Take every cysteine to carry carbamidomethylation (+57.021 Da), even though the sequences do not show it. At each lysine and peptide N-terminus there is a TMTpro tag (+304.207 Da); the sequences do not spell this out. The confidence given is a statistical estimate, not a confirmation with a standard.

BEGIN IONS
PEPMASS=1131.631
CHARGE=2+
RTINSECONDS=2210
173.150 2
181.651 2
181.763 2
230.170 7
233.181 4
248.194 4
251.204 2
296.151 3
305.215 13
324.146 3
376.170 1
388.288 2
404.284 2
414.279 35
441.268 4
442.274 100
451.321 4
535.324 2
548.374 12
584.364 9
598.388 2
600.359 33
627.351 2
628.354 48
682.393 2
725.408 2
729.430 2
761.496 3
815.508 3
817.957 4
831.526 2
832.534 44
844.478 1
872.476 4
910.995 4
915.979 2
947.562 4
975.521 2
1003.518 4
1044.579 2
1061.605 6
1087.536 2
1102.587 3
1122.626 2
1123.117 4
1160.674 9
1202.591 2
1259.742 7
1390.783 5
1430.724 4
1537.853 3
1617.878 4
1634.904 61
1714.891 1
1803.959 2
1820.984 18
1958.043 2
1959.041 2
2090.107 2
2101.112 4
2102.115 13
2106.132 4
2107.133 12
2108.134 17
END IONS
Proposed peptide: HWPFMVVNDAGRPK
Chance of being right: 0.99
Competing matches: n/a
Elemental formula: C92[13C]14H162N24[15N]4O24S
Cleavages seen: 12 of 13
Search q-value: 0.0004
Taxon: Homo sapiens
What each peak is: {"y1+": 451.321, "y2+": 548.374, "y4+": 761.496, "y5+": 832.534, "y6+": 947.562, "y7+": 1061.605, "y8+": 1160.674, "y9+": 1259.742, "y10+": 1390.783, "y11+": 1537.853, "y12+": 1634.904, "y12++": 817.957, "y13+": 1820.984, "y13++": 910.995, "b1+": 442.274, "b2+": 628.354, "b3+": 725.408, "b4+": 872.476, "b5+": 1003.518, "b6+": 1102.587, "b9+": 1430.724, "b12+": 1714.891, "y5-NH3+": 815.508, "y7-NH3+": 1044.579, "y12-NH3+": 1617.878, "y13-NH3+": 1803.959, "a1+": 414.279, "a2+": 600.359, "a4+": 844.478, "a5+": 975.521, "precursor-H2O++": 1122.626, "precursor-NH3++": 1123.117, "internal-PFM": 376.170, "tag ion": 305.215}

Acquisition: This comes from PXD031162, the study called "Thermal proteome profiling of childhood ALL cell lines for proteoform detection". The biological source of the sample is Homo sapiens. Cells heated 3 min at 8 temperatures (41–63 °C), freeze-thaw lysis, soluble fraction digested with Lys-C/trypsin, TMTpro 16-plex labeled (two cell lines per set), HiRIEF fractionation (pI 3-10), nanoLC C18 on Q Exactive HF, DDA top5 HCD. The sample: material: cells; health: childhood B cell precursor acute lymphoblastic leukemia; extract: soluble protein after heat treatment; fraction: 56. The sample was digested using trypsin. The spectra come from Q Exactive HF, and fragmentation was by HCD.